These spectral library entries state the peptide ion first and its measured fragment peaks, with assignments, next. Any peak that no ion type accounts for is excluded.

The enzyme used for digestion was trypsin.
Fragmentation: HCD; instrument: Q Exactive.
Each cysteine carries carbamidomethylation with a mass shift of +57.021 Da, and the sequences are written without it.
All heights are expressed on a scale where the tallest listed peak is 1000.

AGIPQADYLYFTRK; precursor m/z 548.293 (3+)
```text
120.081 [428] [immonium F]
129.066 [115] [b2+]
129.102 [162] [y1-H2O+]
130.086 [73] [y1-NH3+]
136.076 [843] [immonium Y]
147.113 [137] [y1+]
187.071 [57] [int. AD]
198.124 [281] [int. PQ-CO]
200.103 [42] [int. QA]
214.155 [62] [a3+]
226.118 [1000] [int. PQ]
242.150 [172] [b3+]
249.160 [551] [int. YL-CO]
268.165 [34] [int. GIP]
276.168 [153] [y4++]
277.154 [120] [int. YL]
297.155 [308] [int. PQA]
303.215 [53] [y2+]
315.129 [59] [int. QAD]
339.203 [37] [b4+]
350.135 [68] [int. ADY]
357.700 [105] [y5++]
404.261 [230] [y3+]
412.183 [470] [int. PQAD]
467.911 [285] [y11+++]
495.775 [32] [y7++]
551.330 [623] [y4+]
575.246 [291] [int. PQADY]
588.806 [96] [y9++]
643.830 [128] [y10-H2O++]
644.326 [216] [y10-NH3++]
652.835 [120] [y10++]
688.330 [159] [int. PQADYL]
692.853 [52] [y11-NH3++]
696.389 [62] [y5-H2O+]
701.361 [734] [y11++]
701.863 [742] [y11++ iso1]
714.393 [724] [y5+]
827.478 [234] [y6+]
990.541 [319] [y7+]
1105.567 [296] [y8+]
1159.567 [46] [y9-NH3+]
1176.605 [691] [y9+]
1287.639 [73] [y10-NH3+]
1304.664 [168] [y10+]
```
Match probability: 0.99

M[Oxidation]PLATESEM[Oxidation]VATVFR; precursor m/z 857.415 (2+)
```text
120.081 [64] [immonium F]
175.119 [266] [y1+]
181.097 [703] [b2-CH4SO+]
217.101 [195] [a2+]
245.095 [1000] [b2+]
282.181 [229] [int. PLA]
294.181 [570] [b3-CH4SO+]
305.161 [63] [y2-NH3+]
322.187 [288] [y2+]
330.184 [51] [a3+]
340.169 [223] [b3-H2O+]
358.179 [879] [b3+]
365.218 [354] [b4-CH4SO+]
401.222 [77] [a4+]
411.206 [54] [b4-H2O+]
421.256 [206] [y3+]
429.217 [423] [b4+]
466.266 [81] [b5-CH4SO+]
512.250 [70] [b5-H2O+]
522.304 [280] [y4+]
530.265 [80] [b5+]
593.341 [386] [y5+]
641.296 [50] [b6-H2O+]
692.409 [228] [y6+]
774.888 [50] [y14-H2O++]
775.448 [201] [y7-CH4SO+]
783.894 [51] [y14++]
825.414 [318] [parent-CH4SO++]
839.448 [145] [y7+]
848.407 [56] [parent-H2O++]
848.910 [94] [parent-H2O++ iso1]
904.489 [180] [y8-CH4SO+]
968.486 [161] [y8+]
991.521 [526] [y9-CH4SO+]
1055.520 [488] [y9+]
1120.564 [448] [y10-CH4SO+]
1184.562 [385] [y10+]
1221.612 [876] [y11-CH4SO+]
1285.610 [758] [y11+]
1292.649 [911] [y12-CH4SO+]
1338.642 [74] [y12-H2O+]
1356.647 [670] [y12+]
1405.735 [220] [y13-CH4SO+]
1469.733 [172] [y13+]
1502.784 [63] [y14-CH4SO+]
1566.784 [65] [y14+]
```
Match probability: 0.99

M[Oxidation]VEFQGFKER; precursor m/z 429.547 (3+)
```text
101.071 [198] [immonium Q]
102.055 [328] [immonium E]
112.087 [50] [immonium R-NH3]
120.081 [1000] [immonium F]
158.092 [35] [y1-NH3+]
175.119 [462] [y1+]
183.113 [52] [b2-CH4SO+]
208.118 [36] [y3-NH3++]
216.632 [33] [y3++]
219.116 [432] [a2+]
247.111 [69] [b2+]
290.165 [39] [y4++]
304.161 [265] [y2+]
312.155 [66] [b3-CH4SO+]
318.677 [120] [y5++]
373.701 [141] [y6-H2O++]
374.192 [214] [y6-NH3++]
376.153 [32] [b3+]
382.705 [62] [y6++]
408.212 [563] [parent-CH4SO+++]
423.868 [50] [parent-NH3+++]
424.203 [63] [parent-NH3+++ iso1]
432.256 [335] [y3+]
456.241 [261] [y7++]
459.224 [52] [b4-CH4SO+]
511.757 [226] [y8-H2O++]
520.762 [138] [y8++]
579.325 [117] [y4+]
636.346 [576] [y5+]
644.302 [39] [b6-CH4SO+]
747.379 [70] [y6-NH3+]
764.402 [149] [y6+]
911.475 [60] [y7+]
```
Match probability: 0.99